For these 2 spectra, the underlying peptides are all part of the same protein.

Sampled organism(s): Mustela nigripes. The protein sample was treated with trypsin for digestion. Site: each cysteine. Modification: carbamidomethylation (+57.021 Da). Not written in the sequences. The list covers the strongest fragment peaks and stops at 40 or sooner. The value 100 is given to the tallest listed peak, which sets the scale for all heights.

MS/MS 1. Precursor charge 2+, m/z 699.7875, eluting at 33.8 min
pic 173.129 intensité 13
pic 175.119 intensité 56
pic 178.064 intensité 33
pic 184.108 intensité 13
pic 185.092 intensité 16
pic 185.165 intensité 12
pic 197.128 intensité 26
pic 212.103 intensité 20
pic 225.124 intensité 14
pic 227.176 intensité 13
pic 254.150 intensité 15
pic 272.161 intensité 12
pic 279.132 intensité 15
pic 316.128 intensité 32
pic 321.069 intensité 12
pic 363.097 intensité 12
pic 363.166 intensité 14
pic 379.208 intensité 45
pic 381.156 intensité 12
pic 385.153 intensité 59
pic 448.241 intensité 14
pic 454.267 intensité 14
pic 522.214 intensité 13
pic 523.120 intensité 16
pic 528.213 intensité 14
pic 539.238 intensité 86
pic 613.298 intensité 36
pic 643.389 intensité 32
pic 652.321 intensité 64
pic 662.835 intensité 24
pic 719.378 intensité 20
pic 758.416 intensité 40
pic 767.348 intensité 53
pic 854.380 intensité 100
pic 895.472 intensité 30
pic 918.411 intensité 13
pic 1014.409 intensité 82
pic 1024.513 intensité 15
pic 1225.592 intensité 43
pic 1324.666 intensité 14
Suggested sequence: [Gln->pyro-Glu]-QICCSDICGFR (confidence 0.90)
Assigned peaks: y1 at 175.119, y3 at 379.208, y4 at 539.238, y5 at 652.321, y6 at 767.348, y7 at 854.380, y8 at 1014.409, b2 at 225.124, b3 at 385.153, y4-NH3 at 522.214, a2 at 197.128, internal-CC at 321.069, internal-CSD at 363.097
Probably mixed in: QTWEILVSNEHDAQAVVR, charge 3, m/z 699.02; its peaks: y6 at 643.389, y7 at 758.416, y8 at 895.472, y9 at 1024.513, y11 at 1225.592, y12 at 1324.666

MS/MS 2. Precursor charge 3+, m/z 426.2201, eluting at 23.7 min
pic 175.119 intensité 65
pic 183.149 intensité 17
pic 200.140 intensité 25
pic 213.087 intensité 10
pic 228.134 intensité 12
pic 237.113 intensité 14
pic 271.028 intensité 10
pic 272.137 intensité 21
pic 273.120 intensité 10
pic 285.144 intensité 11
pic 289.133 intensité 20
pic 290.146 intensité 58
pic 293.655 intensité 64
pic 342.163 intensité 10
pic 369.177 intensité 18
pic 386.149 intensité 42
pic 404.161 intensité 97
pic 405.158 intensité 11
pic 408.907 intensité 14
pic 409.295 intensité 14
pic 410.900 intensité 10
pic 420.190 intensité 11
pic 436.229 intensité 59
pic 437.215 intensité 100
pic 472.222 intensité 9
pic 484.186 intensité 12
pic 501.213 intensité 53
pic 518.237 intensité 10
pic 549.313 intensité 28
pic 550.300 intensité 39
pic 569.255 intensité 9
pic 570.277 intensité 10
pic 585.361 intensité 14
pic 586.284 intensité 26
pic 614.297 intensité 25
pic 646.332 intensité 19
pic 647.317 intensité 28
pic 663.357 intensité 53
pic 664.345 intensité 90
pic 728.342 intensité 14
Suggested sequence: CKDPINIFNR (confidence 0.99)
Assigned peaks: y1 at 175.119, y3 at 436.229, y4 at 549.313, y5 at 663.357, b2 at 289.133, b3 at 404.161, b4 at 501.213, b5 at 614.297, b6 at 728.342, y2-NH3 at 272.137, y5-NH3 at 646.332, y9-NH3++ at 550.300, b3-H2O at 386.149, b4-NH3 at 484.186, internal-IN-CO at 200.140, internal-DP at 213.087, internal-IN at 228.134

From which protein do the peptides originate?
Antileukoproteinase (SLPI, M3Z1R4, Mustela putorius).

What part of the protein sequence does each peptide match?
QICCSDICGFR (61-71), CKDPINIFNR (72-81).

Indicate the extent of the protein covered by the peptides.
16% of the sequence (21 out of 130 residues).